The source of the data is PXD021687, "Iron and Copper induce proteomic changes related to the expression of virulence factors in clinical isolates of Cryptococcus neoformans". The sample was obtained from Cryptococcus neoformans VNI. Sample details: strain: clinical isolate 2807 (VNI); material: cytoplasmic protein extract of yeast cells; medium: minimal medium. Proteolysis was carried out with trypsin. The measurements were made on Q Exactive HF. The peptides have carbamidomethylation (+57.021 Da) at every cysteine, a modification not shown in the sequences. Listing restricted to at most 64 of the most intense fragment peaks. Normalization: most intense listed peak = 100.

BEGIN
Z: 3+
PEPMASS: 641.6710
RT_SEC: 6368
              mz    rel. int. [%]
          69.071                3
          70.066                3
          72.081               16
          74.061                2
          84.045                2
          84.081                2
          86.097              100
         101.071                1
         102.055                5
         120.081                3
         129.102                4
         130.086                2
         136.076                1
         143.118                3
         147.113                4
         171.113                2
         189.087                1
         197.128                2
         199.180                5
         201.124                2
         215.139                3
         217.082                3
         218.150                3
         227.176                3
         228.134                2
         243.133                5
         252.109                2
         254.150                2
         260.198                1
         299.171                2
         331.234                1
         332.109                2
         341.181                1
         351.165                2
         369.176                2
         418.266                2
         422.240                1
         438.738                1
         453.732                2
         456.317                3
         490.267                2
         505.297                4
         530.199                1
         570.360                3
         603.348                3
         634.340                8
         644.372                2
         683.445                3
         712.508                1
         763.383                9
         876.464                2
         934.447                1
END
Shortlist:
  TDDIKDFVIIEESSIAK | almost certain, 99%
PTMs: none; Chemical formula: C85H139N19O31; Theoretical neutral mass: 1921.9884 Da; Precursor mass error: +1.4 ppm; Intensity explained: 81%; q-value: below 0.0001; Protein match: Alanine--tRNA ligase (ALA1, J9VWG2); Species: Cryptococcus neoformans; Observed mass: 1921.991 Da; Residues the ladder does not order: T1-D2, I4-V8
Peaks accounted for: 72.081 imm. V, 74.061 y(1) 2+, 84.045 imm. E-H2O, 84.081 imm. K-NH3, 86.097 imm. L/I, 102.055 imm. E, 120.081 imm. F, 129.102 y(1)-H2O, 130.086 y(1)-NH3, 147.113 y(1), 189.087 a(2), 199.180 int II-CO, 201.124 y(2)-NH3, 215.139 int IE-CO, 217.082 b(2), 218.150 y(2), 227.176 int II, 243.133 int IE, 331.234 y(3), 332.109 b(3), 418.266 y(4), 438.738 y(8) 2+, 490.267 int KDFV, 505.297 y(5), 634.340 y(6), 763.383 y(7), 876.464 y(8), 934.447 b(8)